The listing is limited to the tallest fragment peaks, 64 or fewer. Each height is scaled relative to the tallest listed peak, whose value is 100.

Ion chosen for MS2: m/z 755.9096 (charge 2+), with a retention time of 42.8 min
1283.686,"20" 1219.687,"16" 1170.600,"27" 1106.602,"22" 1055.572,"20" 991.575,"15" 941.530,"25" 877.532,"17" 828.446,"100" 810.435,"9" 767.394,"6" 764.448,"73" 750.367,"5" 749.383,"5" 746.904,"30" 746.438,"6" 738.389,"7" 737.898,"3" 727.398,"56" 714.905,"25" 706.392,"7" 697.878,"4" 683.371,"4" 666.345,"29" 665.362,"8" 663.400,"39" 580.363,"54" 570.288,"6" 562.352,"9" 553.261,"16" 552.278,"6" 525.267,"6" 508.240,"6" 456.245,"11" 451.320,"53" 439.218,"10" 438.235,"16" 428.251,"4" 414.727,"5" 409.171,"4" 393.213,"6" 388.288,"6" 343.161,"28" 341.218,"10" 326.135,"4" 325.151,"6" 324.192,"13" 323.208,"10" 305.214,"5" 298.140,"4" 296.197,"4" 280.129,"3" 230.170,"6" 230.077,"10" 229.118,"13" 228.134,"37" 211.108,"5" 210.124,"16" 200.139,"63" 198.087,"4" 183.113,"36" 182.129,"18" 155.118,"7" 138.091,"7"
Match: QVLDNLTM(ox)EK(tmtpro)
P(correct): 99%
Modifications: oxidation on M8 and a TMTpro tag on K10; Molecular formula: C58[13C]7H112N14[15N]2O22S; Theoretical neutral mass: 1509.8033 Da; Bonds covered: 8 of 9; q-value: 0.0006; Source protein: Keratin, type I cytoskeletal 9 (KRT9, P35527); Residues: 262-271; Organism: Homo sapiens; Measured neutral mass: 1509.805 Da
Peak labels:
a2	200.139
b2-H2O	210.124
b2-NH3	211.108
b2	228.134
internal-LD	229.118
internal-DN	230.077
cleaved tag	305.214
b3-H2O	323.208
b3-NH3	324.192
b3	341.218
internal-LDN	343.161
a4	428.251
b4-H2O	438.235
b4-NH3	439.218
y1	451.320
b4	456.245
b5-H2O	552.278
b5-NH3	553.261
y2-H2O	562.352
b5	570.288
y2	580.363
y3-CH4SO	663.400
b6-H2O	665.362
b6-NH3	666.345
b6	683.371
y3	727.398
precursor-H2O²⁺	746.904
y4-CH4SO	764.448
b7-NH3	767.394
y4-H2O	810.435
y4	828.446
y5-CH4SO	877.532
y5	941.530
y6-CH4SO	991.575
y6	1055.572
y7-CH4SO	1106.602
y7	1170.600
y8-CH4SO	1219.687
y8	1283.686

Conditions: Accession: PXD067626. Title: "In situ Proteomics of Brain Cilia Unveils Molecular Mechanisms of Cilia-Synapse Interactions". Source species: Mus musculus. Digest: trypsin. Fragmentation technique: HCD.